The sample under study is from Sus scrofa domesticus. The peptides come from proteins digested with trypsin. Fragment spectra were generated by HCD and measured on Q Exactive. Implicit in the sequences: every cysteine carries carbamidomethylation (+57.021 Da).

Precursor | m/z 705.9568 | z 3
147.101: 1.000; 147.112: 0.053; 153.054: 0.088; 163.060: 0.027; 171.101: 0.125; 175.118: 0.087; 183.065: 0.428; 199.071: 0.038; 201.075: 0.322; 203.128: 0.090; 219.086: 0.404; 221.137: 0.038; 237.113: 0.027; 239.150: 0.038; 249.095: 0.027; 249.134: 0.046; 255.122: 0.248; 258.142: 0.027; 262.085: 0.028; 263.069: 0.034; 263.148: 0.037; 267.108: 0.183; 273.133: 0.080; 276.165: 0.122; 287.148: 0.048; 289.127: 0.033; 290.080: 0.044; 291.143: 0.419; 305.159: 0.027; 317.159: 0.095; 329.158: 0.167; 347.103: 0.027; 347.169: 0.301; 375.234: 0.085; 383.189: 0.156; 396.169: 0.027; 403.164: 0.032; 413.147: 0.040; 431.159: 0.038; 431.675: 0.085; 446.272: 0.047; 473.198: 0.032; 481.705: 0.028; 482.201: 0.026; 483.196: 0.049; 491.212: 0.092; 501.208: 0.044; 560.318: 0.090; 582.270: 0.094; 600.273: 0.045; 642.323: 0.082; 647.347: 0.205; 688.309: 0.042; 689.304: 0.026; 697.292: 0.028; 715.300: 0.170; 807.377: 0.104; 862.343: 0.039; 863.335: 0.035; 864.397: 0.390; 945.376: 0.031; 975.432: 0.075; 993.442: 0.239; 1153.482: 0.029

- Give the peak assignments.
  y_1 = 175.118; b_2-H2O = 249.095; b_2 = 267.108; y_2 = 276.165; int CEG = 347.103; y_3 = 375.234; b_3-H2O = 396.169; b_7²⁺ = 431.675; y_4 = 446.272; b_8-H2O²⁺ = 473.198; b_8²⁺ = 482.201; b_4-H2O = 483.196; b_4 = 501.208; y_5 = 560.318; b_5-H2O = 582.270; b_5 = 600.273; y_6 = 647.347; b_6-H2O = 697.292; b_6 = 715.300; y_7 = 807.377; b_7 = 862.343; y_8 = 864.397; b_8-H2O = 945.376; y_9-H2O = 975.432; y_9 = 993.442; y_10 = 1153.482

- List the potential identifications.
  HEFSVDM[Oxidation]TCEGCSNAVTR
Probability: 99%